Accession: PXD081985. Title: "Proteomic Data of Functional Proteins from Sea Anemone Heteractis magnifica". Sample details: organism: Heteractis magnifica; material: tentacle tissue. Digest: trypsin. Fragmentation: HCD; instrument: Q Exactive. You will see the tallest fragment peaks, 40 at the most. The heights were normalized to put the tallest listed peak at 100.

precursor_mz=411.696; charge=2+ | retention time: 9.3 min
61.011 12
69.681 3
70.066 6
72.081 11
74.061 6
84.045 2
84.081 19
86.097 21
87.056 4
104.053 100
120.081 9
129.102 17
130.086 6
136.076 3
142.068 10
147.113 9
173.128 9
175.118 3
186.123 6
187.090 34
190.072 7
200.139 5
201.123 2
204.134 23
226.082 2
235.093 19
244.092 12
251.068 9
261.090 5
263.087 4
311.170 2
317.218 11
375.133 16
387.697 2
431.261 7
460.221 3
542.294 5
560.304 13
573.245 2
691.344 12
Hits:
* MMENIGK (confidence 99%)
Modifications: none; Molecular formula: C33H59N9O11S2; Calculated monoisotopic mass: 821.3775 Da; Share of listed intensity explained: 69%; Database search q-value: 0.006; Measured neutral mass: 821.377 Da; Residues the ladder does not order: none
Peak labels: immonium E-H2O at 84.045, immonium K-NH3 at 84.081, immonium L/I at 86.097, immonium N at 87.056, immonium M at 104.053, y_1-H2O at 129.102, y_1-NH3 at 130.086, y_1 at 147.113, y_2-H2O at 186.123, y_2 at 204.134, internal EN-H2O at 226.082, a_2 at 235.093, internal EN at 244.092, internal ME at 261.090, b_2 at 263.087, y_3 at 317.218, internal MEN at 375.133, y_4 at 431.261, y_5-H2O at 542.294, y_5 at 560.304, y_6 at 691.344